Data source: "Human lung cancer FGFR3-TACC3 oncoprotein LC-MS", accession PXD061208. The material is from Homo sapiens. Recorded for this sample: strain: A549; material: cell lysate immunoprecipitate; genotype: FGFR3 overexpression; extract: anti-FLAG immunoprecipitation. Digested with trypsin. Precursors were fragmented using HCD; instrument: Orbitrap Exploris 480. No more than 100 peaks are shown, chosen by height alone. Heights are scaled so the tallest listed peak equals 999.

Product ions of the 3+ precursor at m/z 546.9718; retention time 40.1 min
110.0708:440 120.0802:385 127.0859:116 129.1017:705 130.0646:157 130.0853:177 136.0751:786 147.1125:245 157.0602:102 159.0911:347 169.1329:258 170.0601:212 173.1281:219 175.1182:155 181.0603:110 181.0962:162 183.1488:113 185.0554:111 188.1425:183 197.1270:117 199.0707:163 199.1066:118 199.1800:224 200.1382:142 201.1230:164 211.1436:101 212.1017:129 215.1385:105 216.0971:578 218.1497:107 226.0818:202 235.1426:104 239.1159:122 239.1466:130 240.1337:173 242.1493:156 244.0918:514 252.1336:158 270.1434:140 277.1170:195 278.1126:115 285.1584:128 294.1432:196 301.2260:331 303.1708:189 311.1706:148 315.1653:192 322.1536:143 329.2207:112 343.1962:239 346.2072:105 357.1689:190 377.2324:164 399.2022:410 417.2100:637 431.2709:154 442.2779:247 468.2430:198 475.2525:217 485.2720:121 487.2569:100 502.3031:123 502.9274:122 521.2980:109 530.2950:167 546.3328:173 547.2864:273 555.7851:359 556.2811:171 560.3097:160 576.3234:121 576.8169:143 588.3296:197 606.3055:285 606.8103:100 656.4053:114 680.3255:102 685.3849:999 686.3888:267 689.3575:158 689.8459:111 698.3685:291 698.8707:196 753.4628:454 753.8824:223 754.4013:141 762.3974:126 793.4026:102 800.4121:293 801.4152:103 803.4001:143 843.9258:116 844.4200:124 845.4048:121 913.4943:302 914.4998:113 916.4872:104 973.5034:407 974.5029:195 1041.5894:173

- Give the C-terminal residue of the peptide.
  The residue is lysine (K).

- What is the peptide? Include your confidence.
  NELLQKLDPLEQAK
Conf.: secure, 99%
Alternative assignments: none

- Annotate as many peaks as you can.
  y1-H2O = 129.1017, y1-NH3 = 130.0853, y1 = 147.1125, y2-H2O = 200.1382, y2-NH3 = 201.1230, a2 = 216.0971, y2 = 218.1497, b2-H2O = 226.0818, b2 = 244.0918, y6^2 = 343.1962, y3 = 346.2072, PLEQ internal = 468.2430, y4 = 475.2525, QKLD internal = 485.2720, y9^2 = 521.2980, y10-H2O^2 = 576.3234, y10-NH3^2 = 576.8169, y5 = 588.3296, y6 = 685.3849, y6+i = 686.3888, y7 = 800.4121, y7+i = 801.4152, y8 = 913.4943, y8+i = 914.4998, y9 = 1041.5894

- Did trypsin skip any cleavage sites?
  1; cleavage was missed after K6.

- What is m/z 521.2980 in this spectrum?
  The ion observed at m/z 521.2980 is y9^2. It represents the last 9 residues (KLDPLEQAK), charge 2+.

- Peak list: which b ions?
  b2.